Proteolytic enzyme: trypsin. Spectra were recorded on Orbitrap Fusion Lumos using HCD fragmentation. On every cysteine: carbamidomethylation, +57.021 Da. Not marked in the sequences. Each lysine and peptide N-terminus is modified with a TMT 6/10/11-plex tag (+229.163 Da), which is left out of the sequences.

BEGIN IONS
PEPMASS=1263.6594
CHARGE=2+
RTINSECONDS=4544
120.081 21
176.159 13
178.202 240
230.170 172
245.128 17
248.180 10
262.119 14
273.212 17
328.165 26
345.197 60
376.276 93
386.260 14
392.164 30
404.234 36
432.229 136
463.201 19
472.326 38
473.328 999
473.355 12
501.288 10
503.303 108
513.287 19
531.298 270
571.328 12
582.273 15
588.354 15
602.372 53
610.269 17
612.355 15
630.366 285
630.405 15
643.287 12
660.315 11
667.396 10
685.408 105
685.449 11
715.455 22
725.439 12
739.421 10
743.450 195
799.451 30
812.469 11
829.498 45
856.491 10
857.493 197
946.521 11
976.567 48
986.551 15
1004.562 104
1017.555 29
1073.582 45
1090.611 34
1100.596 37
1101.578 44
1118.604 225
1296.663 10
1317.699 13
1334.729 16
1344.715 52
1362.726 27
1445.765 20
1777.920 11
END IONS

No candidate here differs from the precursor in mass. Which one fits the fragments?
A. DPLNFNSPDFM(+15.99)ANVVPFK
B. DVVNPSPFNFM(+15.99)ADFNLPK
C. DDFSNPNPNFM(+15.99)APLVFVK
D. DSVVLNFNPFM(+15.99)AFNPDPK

Answer: D
For the b and y ions, the match counts are 2 for A, 3 for B, 2 for C and 16 for D.

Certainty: 99%
Marked peaks: y(1) (376.276) | y(2) (473.328) | y(3) (588.354) | y(4) (685.408) | y(5) (799.451) | y(6) (946.521) | y(7) (1017.555) | b(1) (345.197) | b(2) (432.229) | b(3) (531.298) | b(4) (630.366) | b(5) (743.450) | b(6) (857.493) | b(7) (1004.562) | b(8) (1118.604) | b(10) (1362.726) | y(3)-NH3 (571.328) | y(4)-H2O (667.396) | b(3)-H2O (513.287) | b(4)-H2O (612.355) | b(5)-H2O (725.439) | b(7)-H2O (986.551) | b(8)-H2O (1100.596) | b(8)-NH3 (1101.578) | b(10)-H2O (1344.715) | b(11)-CH4SO (1445.765) | b(14)-CH4SO (1777.920) | a(2) (404.234) | a(3) (503.303) | a(4) (602.372) | a(5) (715.455) | a(6) (829.498) | a(7) (976.567) | a(8) (1090.611) | a(10) (1334.729) | PF internal (245.128) | NF internal (262.119) | PFM(+15.99) internal (392.164) | PFM(+15.99)A internal (463.201) | PFM(+15.99)AF internal (610.269) | immonium F (120.081) | intact tag (230.170)